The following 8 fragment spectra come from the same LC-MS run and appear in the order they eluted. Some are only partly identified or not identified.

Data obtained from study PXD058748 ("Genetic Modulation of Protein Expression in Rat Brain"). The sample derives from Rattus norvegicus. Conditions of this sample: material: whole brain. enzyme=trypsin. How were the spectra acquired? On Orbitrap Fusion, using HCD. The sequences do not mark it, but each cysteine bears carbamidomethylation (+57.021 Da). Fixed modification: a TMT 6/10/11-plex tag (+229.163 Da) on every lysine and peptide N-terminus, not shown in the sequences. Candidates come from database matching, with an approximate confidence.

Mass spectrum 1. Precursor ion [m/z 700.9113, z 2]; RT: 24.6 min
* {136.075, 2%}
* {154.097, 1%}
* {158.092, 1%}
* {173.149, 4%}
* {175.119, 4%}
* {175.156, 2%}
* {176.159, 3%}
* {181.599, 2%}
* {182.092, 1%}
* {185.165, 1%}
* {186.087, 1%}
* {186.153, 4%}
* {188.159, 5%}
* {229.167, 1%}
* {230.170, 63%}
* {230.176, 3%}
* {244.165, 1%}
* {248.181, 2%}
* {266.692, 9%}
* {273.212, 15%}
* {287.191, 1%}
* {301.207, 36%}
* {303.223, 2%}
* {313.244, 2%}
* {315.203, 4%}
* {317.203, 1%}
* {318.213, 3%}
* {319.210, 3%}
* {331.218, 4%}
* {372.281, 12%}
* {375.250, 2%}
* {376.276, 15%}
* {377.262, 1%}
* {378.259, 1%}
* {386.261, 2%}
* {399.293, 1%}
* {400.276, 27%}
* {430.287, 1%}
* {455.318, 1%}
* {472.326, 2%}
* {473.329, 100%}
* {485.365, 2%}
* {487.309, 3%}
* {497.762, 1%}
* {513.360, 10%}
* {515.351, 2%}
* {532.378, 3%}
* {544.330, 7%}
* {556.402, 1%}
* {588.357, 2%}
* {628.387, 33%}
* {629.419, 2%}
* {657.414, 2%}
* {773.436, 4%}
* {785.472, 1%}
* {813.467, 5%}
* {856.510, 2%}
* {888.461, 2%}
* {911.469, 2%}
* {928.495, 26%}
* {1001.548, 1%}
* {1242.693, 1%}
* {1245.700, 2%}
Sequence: AVLDANDPK - 99%
Monoisotopic mass: 1399.8077 Da | Source protein: Sterol-4-alpha-carboxylate 3-dehydrogenase, decarboxylating (Nsdhl, Q5PPL3) | Species: Rattus norvegicus
Assignments: {"int. AN-CO": 158.092, "int. AN": 186.087, "tag ion": 230.170, "a1": 273.212, "b1": 301.207, "a2": 372.281, "y1": 376.276, "b2": 400.276, "y2-H2O": 455.318, "y2": 473.329, "a3": 485.365, "b3": 513.360, "y3": 588.357, "b4": 628.387, "y5": 773.436, "a6": 785.472, "b6": 813.467, "y6": 888.461, "b7-NH3": 911.469, "b7": 928.495, "y7": 1001.548}

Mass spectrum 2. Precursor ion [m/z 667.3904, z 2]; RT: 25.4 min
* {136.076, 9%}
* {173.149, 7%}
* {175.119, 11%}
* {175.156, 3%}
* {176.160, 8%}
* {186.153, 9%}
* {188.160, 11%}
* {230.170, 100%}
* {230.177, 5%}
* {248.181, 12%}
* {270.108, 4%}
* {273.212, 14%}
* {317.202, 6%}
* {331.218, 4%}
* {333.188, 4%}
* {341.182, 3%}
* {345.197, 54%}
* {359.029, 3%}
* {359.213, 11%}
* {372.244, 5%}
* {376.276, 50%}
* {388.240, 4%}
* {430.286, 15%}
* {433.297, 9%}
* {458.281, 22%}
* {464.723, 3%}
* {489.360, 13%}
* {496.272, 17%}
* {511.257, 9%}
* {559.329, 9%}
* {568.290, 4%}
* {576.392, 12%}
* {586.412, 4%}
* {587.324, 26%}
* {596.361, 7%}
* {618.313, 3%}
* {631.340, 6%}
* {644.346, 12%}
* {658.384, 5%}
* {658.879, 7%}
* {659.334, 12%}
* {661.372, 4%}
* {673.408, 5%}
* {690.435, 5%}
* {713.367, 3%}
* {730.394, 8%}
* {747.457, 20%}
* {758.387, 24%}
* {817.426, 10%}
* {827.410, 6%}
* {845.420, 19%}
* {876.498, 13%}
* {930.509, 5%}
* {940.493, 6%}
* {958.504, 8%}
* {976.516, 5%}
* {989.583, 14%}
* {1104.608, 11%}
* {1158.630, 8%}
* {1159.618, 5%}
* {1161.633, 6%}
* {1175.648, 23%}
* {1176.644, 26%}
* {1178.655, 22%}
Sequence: DLEGNSLK - 99%
Monoisotopic mass: 1332.7655 Da | Source protein: Protocadherin-19 (Pcdh19, A0A0G2K8I5) | Species: Rattus norvegicus
Assignments: {"tag ion": 230.170, "a1": 317.202, "b1": 345.197, "y1": 376.276, "a2": 430.286, "b2": 458.281, "y2": 489.360, "a3": 559.329, "y3": 576.392, "b3": 587.324, "b4": 644.346, "parent-H2O++": 658.384, "parent-NH3++": 658.879, "y4-NH3": 673.408, "y4": 690.435, "a5": 730.394, "y5": 747.457, "b5": 758.387, "a6": 817.426, "b6-H2O": 827.410, "b6": 845.420, "y6": 876.498, "a7": 930.509, "b7-H2O": 940.493, "b7": 958.504, "y7": 989.583}

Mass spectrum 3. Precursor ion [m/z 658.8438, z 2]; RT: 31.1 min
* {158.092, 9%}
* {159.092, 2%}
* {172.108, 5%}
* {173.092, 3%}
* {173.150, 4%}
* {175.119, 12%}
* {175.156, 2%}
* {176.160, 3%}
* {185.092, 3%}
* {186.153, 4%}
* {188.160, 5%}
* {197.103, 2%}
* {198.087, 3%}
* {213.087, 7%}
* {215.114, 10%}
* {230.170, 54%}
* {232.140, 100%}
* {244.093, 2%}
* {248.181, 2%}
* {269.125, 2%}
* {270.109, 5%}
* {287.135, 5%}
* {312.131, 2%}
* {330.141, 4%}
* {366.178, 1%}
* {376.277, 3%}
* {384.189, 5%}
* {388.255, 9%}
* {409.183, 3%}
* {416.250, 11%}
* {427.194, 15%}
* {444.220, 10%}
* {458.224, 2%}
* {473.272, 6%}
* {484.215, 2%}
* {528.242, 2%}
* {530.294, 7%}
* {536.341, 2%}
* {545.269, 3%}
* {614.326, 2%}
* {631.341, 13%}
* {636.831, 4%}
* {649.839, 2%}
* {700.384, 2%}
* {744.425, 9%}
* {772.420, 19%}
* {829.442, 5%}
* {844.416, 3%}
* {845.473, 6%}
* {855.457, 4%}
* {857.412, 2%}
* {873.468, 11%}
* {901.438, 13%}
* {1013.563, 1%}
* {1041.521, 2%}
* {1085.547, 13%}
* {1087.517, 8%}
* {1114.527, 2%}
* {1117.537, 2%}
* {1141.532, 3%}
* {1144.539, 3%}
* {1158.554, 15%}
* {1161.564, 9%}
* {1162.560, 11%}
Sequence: WGGELTPDGR - 99%
Monoisotopic mass: 1315.6724 Da
Assignments: {"y1-NH3": 158.092, "immonium W": 159.092, "y1": 175.119, "int. PD-CO": 185.092, "int. PD": 213.087, "y2-NH3": 215.114, "tag ion": 230.170, "y2": 232.140, "int. GGE": 244.093, "int. PDG": 270.109, "y3-NH3": 330.141, "a1": 388.255, "b1": 416.250, "y4-NH3": 427.194, "y4": 444.220, "b2": 473.272, "y5-NH3": 528.242, "b3": 530.294, "y5": 545.269, "parent-H2O++": 649.839, "a5": 744.425, "b5": 772.420, "y8": 844.416, "a6": 845.473, "b6-H2O": 855.457, "b6": 873.468, "y9": 901.438, "b8": 1085.547}

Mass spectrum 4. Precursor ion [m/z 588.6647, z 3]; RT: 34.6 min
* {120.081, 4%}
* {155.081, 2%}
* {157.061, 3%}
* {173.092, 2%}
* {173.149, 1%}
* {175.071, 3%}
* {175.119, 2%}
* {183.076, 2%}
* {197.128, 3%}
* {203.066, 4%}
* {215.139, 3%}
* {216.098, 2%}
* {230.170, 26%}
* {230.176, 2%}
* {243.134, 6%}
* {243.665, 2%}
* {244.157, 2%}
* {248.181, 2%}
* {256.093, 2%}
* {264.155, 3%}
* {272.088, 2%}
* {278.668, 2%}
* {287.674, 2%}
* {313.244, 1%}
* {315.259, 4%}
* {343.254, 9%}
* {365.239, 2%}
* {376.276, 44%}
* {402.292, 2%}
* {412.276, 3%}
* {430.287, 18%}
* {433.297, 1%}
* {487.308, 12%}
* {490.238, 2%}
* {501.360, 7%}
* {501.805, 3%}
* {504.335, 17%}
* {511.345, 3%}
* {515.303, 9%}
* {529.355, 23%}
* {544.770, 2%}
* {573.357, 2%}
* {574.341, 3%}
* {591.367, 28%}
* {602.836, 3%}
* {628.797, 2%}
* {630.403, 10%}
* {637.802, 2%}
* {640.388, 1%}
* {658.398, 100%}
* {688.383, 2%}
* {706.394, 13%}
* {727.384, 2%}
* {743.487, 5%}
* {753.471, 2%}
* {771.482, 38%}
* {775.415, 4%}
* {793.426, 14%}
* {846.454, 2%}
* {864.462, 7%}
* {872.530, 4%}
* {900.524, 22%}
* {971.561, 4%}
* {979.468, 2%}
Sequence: LSVELEASDSQK - 99%
Monoisotopic mass: 1762.9718 Da | Source protein: EFR3 homolog A (Efr3a, A0ABK0LXL3) | Species: Rattus norvegicus
Assignments: {"int. SD-CO": 175.071, "int. SD": 203.066, "int. EL-CO": 215.139, "int. SQ": 216.098, "tag ion": 230.170, "int. EL": 243.134, "y2-NH3++": 244.157, "y3-NH3++": 287.674, "a1": 315.259, "b1": 343.254, "y1": 376.276, "a2": 402.292, "b2-H2O": 412.276, "b2": 430.287, "y2-NH3": 487.308, "a3": 501.360, "y2": 504.335, "b3-H2O": 511.345, "b3": 529.355, "y3-H2O": 573.357, "y3-NH3": 574.341, "y3": 591.367, "a4": 630.403, "b4-H2O": 640.388, "b4": 658.398, "y4-H2O": 688.383, "y4": 706.394, "a5": 743.487, "b5-H2O": 753.471, "b5": 771.482, "y5-H2O": 775.415, "y5": 793.426, "y6-H2O": 846.454, "y6": 864.462, "a6": 872.530, "b6": 900.524, "b7": 971.561}

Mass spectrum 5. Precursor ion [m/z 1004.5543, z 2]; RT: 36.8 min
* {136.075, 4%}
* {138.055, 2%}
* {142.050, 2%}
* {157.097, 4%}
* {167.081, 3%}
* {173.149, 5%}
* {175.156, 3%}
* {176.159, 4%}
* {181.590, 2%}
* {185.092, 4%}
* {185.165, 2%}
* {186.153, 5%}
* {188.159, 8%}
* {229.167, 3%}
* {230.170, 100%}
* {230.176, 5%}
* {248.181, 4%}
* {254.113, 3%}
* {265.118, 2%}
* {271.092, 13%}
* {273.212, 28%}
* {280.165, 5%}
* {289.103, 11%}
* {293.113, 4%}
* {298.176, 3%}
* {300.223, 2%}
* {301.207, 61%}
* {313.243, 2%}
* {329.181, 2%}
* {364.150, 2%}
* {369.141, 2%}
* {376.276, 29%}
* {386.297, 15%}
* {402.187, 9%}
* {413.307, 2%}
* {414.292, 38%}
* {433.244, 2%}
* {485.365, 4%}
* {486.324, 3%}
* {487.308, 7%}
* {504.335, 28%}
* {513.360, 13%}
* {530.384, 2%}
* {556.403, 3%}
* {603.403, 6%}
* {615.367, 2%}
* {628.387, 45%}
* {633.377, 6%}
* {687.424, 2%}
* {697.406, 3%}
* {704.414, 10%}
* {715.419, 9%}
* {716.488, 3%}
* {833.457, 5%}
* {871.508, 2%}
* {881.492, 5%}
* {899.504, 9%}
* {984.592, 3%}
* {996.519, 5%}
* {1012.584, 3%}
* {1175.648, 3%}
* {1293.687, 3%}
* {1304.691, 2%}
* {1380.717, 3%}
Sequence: AIVDSPSIYEAEQK - 99%
Monoisotopic mass: 2007.0930 Da
Assignments: {"immonium Y": 136.075, "int. SP-CO": 157.097, "int. SP-H2O": 167.081, "int. SP": 185.092, "tag ion": 230.170, "int. YE-CO": 265.118, "a1": 273.212, "int. PSI-H2O": 280.165, "int. YE": 293.113, "int. PSI": 298.176, "b1": 301.207, "int. YEA": 364.150, "y1": 376.276, "a2": 386.297, "b2": 414.292, "a3": 485.365, "y2-H2O": 486.324, "y2-NH3": 487.308, "y2": 504.335, "b3": 513.360, "y3-H2O": 615.367, "b4": 628.387, "y3": 633.377, "a5": 687.424, "b5-H2O": 697.406, "y4": 704.414, "b5": 715.419, "y5": 833.457, "a7": 871.508, "b7-H2O": 881.492, "b7": 899.504, "a8": 984.592, "y6": 996.519, "b8": 1012.584, "b9": 1175.648, "y9": 1293.687, "b10": 1304.691, "y10": 1380.717}

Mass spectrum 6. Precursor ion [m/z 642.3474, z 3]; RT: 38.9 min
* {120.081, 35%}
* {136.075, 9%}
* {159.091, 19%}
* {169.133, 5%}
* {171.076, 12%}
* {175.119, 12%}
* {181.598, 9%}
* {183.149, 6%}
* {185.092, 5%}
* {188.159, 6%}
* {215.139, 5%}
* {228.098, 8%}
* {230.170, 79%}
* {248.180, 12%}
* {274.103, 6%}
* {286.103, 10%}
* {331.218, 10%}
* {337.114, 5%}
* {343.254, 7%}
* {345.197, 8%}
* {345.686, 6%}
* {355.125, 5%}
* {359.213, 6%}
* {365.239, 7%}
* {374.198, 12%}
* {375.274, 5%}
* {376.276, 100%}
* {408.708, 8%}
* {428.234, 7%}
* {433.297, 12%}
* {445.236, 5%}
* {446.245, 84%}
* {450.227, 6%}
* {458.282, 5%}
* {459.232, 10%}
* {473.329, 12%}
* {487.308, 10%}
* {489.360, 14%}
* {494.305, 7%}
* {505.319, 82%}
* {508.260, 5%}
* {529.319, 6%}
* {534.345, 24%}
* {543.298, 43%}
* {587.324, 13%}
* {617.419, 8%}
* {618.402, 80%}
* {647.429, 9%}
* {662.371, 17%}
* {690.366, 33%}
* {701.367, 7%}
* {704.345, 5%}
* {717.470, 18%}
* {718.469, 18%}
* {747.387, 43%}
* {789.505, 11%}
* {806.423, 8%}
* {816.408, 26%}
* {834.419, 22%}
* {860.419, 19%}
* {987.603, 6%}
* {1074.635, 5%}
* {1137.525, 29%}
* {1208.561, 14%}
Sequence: TDPFGSTSDAVIEK - 99%
Monoisotopic mass: 1924.0195 Da | Source protein: AP2-associated protein kinase 1 (Aak1, P0C1X8) | Species: Rattus norvegicus
Assignments: {"immonium F": 120.081, "tag ion": 230.170, "int. SDA": 274.103, "b1": 331.218, "y1": 376.276, "b2-H2O": 428.234, "b2": 446.245, "y2-H2O": 487.308, "y2": 505.319, "b3": 543.298, "y3": 618.402, "a4": 662.371, "b4": 690.366, "y4": 717.470, "b5": 747.387, "a6": 806.423, "b6-H2O": 816.408, "b6": 834.419, "b9": 1137.525, "b10": 1208.561}

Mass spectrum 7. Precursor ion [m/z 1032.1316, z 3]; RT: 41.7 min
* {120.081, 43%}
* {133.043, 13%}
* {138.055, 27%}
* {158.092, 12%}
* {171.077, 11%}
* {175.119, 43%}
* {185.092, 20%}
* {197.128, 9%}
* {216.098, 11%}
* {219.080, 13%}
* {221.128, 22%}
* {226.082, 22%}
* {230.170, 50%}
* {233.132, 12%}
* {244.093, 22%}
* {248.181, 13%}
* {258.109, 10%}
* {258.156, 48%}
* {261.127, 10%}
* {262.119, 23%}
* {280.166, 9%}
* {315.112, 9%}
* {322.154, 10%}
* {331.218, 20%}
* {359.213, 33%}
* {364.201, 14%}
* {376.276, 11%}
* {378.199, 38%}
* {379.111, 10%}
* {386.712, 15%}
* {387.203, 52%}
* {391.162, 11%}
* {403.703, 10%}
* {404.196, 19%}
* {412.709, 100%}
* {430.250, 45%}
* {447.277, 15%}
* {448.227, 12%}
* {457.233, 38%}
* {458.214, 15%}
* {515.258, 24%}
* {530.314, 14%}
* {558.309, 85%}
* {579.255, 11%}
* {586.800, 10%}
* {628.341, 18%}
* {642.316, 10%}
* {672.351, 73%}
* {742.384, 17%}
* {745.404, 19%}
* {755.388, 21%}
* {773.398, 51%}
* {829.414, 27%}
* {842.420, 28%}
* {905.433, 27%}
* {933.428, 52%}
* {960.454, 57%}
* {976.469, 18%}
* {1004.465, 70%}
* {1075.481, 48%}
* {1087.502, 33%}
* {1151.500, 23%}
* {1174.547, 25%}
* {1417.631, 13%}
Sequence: EAQNTCAM[Oxidation]LTTFNEVDMSNIQEM[Oxidation]R - 70%; else EAQNTCAMLTTFNEVDM[Oxidation]SNIQEM[Oxidation]R - 10%; else EAQNTCAM[Oxidation]LTTFNEVDM[Oxidation]SNIQEMR - 10%
Source protein: Dihydrolipoyllysine-residue succinyltransferase component of 2-oxoglutarate dehydrogenase complex, mitochondrial (Dlst, Q01205) | Species: Rattus norvegicus
Assignments for the first candidate: {"immonium F": 120.081, "immonium C(cam)": 133.043, "y1-NH3": 158.092, "y1": 175.119, "tag ion": 230.170, "y2-CH4SO": 258.156, "y2": 322.154, "a1": 331.218, "b1": 359.213, "int. CAM[Oxidation]": 379.111, "int. FNE": 391.162, "b2": 430.250, "y4-CH4SO": 515.258, "a3": 530.314, "b3": 558.309, "y4": 579.255, "y5-CH4SO": 628.341, "b4": 672.351, "y6-CH4SO": 742.384, "a5": 745.404, "b5-H2O": 755.388, "b5": 773.398, "y7-CH4SO": 829.414, "a6": 905.433, "b6": 933.428, "y8-CH4SO": 960.454, "a7": 976.469, "b7": 1004.465, "y9-CH4SO": 1075.481, "b8-CH4SO": 1087.502, "b8": 1151.500, "y10-CH4SO": 1174.547, "y12-CH4SO": 1417.631}

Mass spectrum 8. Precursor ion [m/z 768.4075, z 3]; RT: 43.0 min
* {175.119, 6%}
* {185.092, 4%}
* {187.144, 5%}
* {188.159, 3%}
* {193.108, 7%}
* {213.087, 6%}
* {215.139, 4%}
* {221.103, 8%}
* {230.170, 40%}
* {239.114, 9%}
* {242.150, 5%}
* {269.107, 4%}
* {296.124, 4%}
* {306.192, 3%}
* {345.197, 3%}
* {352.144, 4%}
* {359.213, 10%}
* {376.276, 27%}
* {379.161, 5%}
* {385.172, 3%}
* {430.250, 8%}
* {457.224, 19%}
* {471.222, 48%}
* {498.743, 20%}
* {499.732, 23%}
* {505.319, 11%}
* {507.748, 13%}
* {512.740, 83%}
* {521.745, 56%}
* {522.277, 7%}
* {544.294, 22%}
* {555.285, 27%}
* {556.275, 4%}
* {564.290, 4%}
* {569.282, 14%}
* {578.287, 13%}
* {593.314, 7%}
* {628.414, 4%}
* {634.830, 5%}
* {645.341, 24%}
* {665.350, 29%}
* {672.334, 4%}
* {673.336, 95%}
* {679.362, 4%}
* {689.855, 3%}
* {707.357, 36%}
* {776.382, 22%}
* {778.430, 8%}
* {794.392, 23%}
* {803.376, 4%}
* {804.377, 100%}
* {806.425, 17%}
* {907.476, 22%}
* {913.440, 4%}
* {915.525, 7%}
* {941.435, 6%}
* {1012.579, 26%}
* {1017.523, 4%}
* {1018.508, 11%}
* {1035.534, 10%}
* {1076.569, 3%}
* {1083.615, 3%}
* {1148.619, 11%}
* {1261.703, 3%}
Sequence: YEANVPDTTAPGTELLQVR - 90%
Monoisotopic mass: 2302.2008 Da
Assignments: {"y1": 175.119, "tag ion": 230.170, "b2": 522.277, "b3": 593.314, "y5": 628.414, "a4": 679.362, "b4": 707.357, "a5": 778.430, "b5": 806.425, "y8": 915.525, "y9": 1012.579, "b7": 1018.508, "y10": 1083.615}
Likely interfering peptide: EANEMHTLLQLECEK [z=3] - y1 376.276, b2 430.250, y2 505.319, b3 544.294, y3 665.350, b4 673.336, y4 794.392, b5 804.377, y5 907.476, b6 941.435, y6 1035.534, y7 1148.619, y8 1261.703